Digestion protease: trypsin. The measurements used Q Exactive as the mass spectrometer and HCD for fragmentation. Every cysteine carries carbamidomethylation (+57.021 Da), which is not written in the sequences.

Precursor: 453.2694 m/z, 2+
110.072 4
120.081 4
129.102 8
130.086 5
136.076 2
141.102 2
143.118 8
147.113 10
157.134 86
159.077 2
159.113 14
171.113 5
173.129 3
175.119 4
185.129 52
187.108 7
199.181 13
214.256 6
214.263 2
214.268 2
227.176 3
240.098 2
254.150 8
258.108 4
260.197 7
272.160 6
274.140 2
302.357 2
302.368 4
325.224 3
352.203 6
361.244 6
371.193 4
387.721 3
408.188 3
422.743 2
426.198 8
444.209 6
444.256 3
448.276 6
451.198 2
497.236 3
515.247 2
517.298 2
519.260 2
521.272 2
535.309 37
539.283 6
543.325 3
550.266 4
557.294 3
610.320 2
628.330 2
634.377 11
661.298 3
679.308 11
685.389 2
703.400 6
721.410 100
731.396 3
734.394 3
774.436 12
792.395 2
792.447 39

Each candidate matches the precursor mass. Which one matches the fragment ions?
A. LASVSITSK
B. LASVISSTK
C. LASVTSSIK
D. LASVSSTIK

LASVSSTIK, candidate D.

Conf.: 99%
Labelled peaks:
129.102  y1-H2O
130.086  y1-NH3
147.113  y1
157.134  a2
159.077  AS internal
159.113  SV-CO internal
185.129  b2
187.108  SV internal
254.150  b3-H2O
260.197  y2
272.160  b3
274.140  SVS internal
352.203  y7-H2O 2+
361.244  y3
387.721  y8-H2O 2+
448.276  y4
517.298  y5-H2O
535.309  y5
628.330  b7-H2O
634.377  y6
703.400  y7-H2O
721.410  y7
774.436  y8-H2O
792.447  y8